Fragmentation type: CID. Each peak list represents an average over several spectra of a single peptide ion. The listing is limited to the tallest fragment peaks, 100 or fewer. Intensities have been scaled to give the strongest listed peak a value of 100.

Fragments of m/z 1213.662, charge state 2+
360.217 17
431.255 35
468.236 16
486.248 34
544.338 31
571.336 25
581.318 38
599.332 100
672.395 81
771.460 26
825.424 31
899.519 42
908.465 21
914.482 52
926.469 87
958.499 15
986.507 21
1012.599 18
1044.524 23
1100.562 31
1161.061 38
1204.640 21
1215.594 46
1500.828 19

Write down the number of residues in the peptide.
It has 22 residues.

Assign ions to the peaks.
- y3, 360.217
- y4, 431.255
- y5, 544.338
- a6, 571.336
- b6-H2O, 581.318
- b6, 599.332
- y6, 672.395
- y7, 771.460
- b8, 825.424
- y8, 899.519
- b9-H2O, 908.465
- y16 2+, 914.482
- b9, 926.469
- y18 2+, 986.507
- y9, 1012.599
- y20 2+, 1100.562
- prec-H2O 2+, 1204.640
- y13, 1500.828

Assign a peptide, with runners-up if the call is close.
1. IILDGSPETPIDYIQVQIANVK, probability 0.99

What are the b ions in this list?
b6, b8 and b9.

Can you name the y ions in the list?
y3, y4, y5, y6, y7, y8, y9, y13, y16, y18 and y20.

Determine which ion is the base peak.
m/z 599.332, ion b6, the first 6 residues (IILDGS), charge 1+.

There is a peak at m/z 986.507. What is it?
Assignment for m/z 986.507: y18 2+, i.e. the last 18 residues (GSPETPIDYIQVQIANVK), charge 2+.